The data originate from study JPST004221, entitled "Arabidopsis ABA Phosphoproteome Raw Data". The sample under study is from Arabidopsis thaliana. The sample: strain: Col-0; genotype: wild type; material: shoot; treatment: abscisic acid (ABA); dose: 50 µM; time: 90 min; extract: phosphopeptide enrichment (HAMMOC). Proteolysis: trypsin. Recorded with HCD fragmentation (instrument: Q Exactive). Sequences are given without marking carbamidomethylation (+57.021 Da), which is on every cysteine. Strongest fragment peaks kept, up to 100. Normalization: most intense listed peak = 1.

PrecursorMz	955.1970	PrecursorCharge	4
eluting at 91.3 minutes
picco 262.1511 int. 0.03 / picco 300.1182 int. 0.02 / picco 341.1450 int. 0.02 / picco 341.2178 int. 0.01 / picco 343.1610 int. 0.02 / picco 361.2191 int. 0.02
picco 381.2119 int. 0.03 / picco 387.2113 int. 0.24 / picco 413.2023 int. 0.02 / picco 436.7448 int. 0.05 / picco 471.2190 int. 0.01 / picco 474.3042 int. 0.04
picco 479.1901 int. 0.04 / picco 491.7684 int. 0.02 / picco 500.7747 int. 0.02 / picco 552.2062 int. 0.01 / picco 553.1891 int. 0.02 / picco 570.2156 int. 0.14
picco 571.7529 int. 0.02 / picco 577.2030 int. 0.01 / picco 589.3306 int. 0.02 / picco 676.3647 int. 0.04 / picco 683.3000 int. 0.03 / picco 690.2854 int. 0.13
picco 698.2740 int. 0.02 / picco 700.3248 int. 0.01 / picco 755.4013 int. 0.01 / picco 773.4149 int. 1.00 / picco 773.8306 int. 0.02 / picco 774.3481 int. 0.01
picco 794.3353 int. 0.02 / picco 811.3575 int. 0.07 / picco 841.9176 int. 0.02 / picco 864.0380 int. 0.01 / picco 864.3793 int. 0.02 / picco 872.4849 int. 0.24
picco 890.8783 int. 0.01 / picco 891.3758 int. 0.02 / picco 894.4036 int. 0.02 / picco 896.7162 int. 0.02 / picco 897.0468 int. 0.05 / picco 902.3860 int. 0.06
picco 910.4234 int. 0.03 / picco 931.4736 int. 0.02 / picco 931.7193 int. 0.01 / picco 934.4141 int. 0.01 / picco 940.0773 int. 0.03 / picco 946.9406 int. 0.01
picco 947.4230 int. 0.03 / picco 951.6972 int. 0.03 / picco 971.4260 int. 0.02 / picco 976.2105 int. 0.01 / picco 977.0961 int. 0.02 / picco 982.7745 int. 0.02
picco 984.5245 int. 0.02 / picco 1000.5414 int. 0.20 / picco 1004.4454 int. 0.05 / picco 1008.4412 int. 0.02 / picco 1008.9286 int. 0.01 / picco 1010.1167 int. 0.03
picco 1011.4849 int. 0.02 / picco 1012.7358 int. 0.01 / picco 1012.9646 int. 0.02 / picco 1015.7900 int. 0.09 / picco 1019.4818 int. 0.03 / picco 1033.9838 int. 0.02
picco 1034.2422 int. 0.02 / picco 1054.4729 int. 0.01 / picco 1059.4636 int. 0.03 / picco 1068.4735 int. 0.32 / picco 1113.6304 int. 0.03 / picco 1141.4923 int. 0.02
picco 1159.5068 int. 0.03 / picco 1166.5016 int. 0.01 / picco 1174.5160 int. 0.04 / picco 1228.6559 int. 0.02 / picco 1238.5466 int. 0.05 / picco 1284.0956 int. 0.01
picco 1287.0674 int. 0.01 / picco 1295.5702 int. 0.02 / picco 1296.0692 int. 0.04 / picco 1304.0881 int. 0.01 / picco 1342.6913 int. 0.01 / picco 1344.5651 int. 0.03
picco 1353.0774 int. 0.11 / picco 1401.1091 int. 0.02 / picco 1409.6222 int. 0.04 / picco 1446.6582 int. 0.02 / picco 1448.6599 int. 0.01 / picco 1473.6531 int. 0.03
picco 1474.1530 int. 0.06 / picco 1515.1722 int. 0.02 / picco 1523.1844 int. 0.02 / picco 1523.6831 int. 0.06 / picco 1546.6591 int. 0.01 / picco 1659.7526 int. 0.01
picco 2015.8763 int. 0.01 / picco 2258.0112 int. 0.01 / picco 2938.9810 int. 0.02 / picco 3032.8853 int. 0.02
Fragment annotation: y7 at 773.4149, b20^2 at 1068.4735, y8 at 872.4849, y7^2 at 387.2113, y9 at 1000.5414, internal-PDQND at 570.2156, b6 at 690.2854, b25^2 at 1353.0774, b27^2 iso1 at 1474.1530, b28^2 iso1 at 1523.6831, b19^2 at 1004.4454, y8^2 at 436.7448, b23^2 at 1238.5466, y4 at 474.3042, b22^2 at 1174.5160, b4 at 479.1901, b24^2 iso1 at 1296.0692, b26^2 at 1409.6222, y6 at 676.3647, b20-H2O^2 at 1059.4636, y2 at 262.1511, y10 at 1113.6304, b11 at 1159.5068, b4-H3PO4 at 381.2119, b25-NH3^2 at 1344.5651, b20-H3PO4^2 at 1019.4818, b18^2 at 947.4230, internal-PDQNDL at 683.3000, b27^2 at 1473.6531, b11-H2O at 1141.4923, b9 at 971.4260, internal-QPD at 341.1450, b17^2 iso1 at 891.3758, y3 at 361.2191, y11 at 1228.6559, y9^2 at 500.7747, y5 at 589.3306, internal-PSDL at 413.2023, y15^2 at 841.9176, b28^2 at 1523.1844, b26-NH3^2 at 1401.1091, internal-PSD at 300.1182, internal-NDL at 343.1610, b24^2 at 1295.5702, y9-H2O^2 at 491.7684, b25-H3PO4^2 at 1304.0881, y12 at 1342.6913, internal-QNDL at 471.2190, b17^2 at 890.8783, y7-H2O at 755.4013, internal-PST[Phospho]PN at 577.2030, internal-LQV at 341.2178
Rank 1: LPST[Phospho]PNPPSSTPANDSHLNQPDQNDLQVPSDLVSR
Reliability: 0.55
Other candidates: LPS[Phospho]TPNPPSSTPANDSHLNQPDQNDLQVPSDLVSR (0.40)
The doubt is over which residue is modified.
Measured neutral mass: 3816.759 Da